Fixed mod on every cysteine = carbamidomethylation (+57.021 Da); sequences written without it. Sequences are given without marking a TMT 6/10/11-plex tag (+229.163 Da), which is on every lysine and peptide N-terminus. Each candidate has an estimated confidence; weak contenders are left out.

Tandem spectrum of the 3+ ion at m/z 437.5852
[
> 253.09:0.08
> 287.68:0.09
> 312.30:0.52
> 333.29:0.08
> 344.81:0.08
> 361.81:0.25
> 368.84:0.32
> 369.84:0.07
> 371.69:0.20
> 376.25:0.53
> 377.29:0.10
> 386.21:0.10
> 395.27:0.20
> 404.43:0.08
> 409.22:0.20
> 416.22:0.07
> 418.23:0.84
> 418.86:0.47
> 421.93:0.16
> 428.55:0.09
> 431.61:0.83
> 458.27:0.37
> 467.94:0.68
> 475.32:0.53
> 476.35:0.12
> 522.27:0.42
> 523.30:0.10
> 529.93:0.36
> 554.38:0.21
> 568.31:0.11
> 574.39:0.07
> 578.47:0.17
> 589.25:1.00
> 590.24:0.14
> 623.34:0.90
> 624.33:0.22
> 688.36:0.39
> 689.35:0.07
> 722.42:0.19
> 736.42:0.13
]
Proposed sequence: DIMVTIRPH (firm)
Modifications: only the fixed ones; Formula: C55[13C]4H100N15[15N]O15S; Calculated mass: 1309.7379 Da; Mass error: -3.2 ppm; Protein match: Electrogenic aspartate/glutamate antiporter SLC25A13, mitochondrial (Slc25a13, F1LZW6); Species: Rattus norvegicus; Observed mass: 1309.734 Da; Stretches of unproven order: D1-I2
Peak labels:
[
> 253.09:0.08 (y2+)
> 287.68:0.09 (?)
> 312.30:0.52 (y5++)
> 333.29:0.08 (?)
> 344.81:0.08 (b4++)
> 361.81:0.25 (y6++)
> 368.84:0.32 (?)
> 369.84:0.07 (?)
> 371.69:0.20 (?)
> 376.25:0.53 (?)
> 377.29:0.10 (?)
> 386.21:0.10 (b5-H2O++)
> 395.27:0.20 (b5++)
> 404.43:0.08 (?)
> 409.22:0.20 (y3+)
> 416.22:0.07 (?)
> 418.23:0.84 (?)
> 418.86:0.47 (?)
> 421.93:0.16 (?)
> 428.55:0.09 (?)
> 431.61:0.83 (precursor-H2O+++)
> 458.27:0.37 (b2+)
> 467.94:0.68 (?)
> 475.32:0.53 (?)
> 476.35:0.12 (?)
> 522.27:0.42 (y4+)
> 523.30:0.10 (y4+ iso1)
> 529.93:0.36 (b7++)
> 554.38:0.21 (?)
> 568.31:0.11 (?)
> 574.39:0.07 (?)
> 578.47:0.17 (b8++)
> 589.25:1.00 (b3+)
> 590.24:0.14 (b3+ iso1)
> 623.34:0.90 (y5+)
> 624.33:0.22 (y5+ iso1)
> 688.36:0.39 (b4+)
> 689.35:0.07 (b4+ iso1)
> 722.42:0.19 (y6+)
> 736.42:0.13 (?)
]

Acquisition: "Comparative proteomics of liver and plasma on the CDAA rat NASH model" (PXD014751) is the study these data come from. The origin of the sample is Rattus norvegicus. The sample: strain: Han Wistar (RjHan:WI); time: 12 weeks on diet; diet: CDAA and CSAA animals mixed in one TMT plex. Digestion was done with trypsin. Acquisition details: instrument Orbitrap Fusion Lumos, fragmentation CID. Fragments were measured at unit resolution, so match them within 0.5 m/z.